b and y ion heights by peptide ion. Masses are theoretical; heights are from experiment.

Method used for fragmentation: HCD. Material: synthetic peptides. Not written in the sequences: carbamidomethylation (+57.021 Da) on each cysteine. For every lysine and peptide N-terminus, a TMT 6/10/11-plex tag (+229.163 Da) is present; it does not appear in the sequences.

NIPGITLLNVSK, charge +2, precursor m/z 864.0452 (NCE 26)
{344.213, 23} = b1,{376.276, 8} = y1,{457.297, 100} = b2,{463.308, 12} = y2,{554.350, 1} = b3,{562.376, 5} = y3,{611.371, 2} = b4,{635.900, 8} = y10 2+,
{676.419, 12} = y4,{692.442, 5} = y11 2+,{724.456, 10} = b5,{789.503, 9} = y5,{825.503, 5} = b6,{902.587, 5} = y6,{938.587, 5} = b7,{1003.635, 12} = y7,
{1051.671, 6} = b8,{1116.719, 2} = y8,{1165.714, 4} = b9,{1173.740, 3} = y9,{1264.783, 5} = b10,{1270.793, 73} = y10,{1351.815, 3} = b11,{1383.877, 4} = y11

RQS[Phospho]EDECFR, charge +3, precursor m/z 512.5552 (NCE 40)
{175.119, 98} = y1,{193.639, 38} = b1 2+,{257.669, 24} = b2 2+,{322.187, 42} = y2,{386.271, 33} = b1,{463.203, 20} = b5 2+,{482.218, 73} = y3,{527.724, 16} = b6 2+,
{611.261, 100} = y4,{726.288, 64} = y5,{855.330, 22} = y6

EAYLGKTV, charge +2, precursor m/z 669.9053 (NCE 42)
{219.134, 2} = y2,{359.213, 99} = b1,{430.250, 97} = b2,{560.842, 14} = b6 2+,{576.392, 15} = y3,{593.313, 100} = b3,{611.366, 5} = b7 2+,{633.413, 54} = y4,
{706.397, 42} = b4,{746.497, 30} = y5,{763.419, 20} = b5,{909.561, 16} = y6,{980.598, 19} = y7

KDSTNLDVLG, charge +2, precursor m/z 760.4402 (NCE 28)
{189.123, 3} = y2,{502.792, 4} = b5 2+,{559.335, 8} = b6 2+,{616.848, 100} = b7 2+,{666.382, 70} = b8 2+,{702.455, 2} = b2,{722.924, 31} = b9 2+,{1232.689, 1} = b7

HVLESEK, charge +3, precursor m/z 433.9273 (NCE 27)
{184.118, 3} = b1 2+,{233.652, 21} = b2 2+,{290.194, 26} = b3 2+,{296.679, 7} = y3 2+,{354.716, 49} = b4 2+,{367.229, 63} = b1,{376.276, 78} = y1,{398.232, 10} = b5 2+,
{466.298, 100} = b2,{505.318, 31} = y2,{579.382, 24} = b3,{592.350, 84} = y3,{708.424, 14} = b4,{721.393, 43} = y4,{834.477, 6} = y5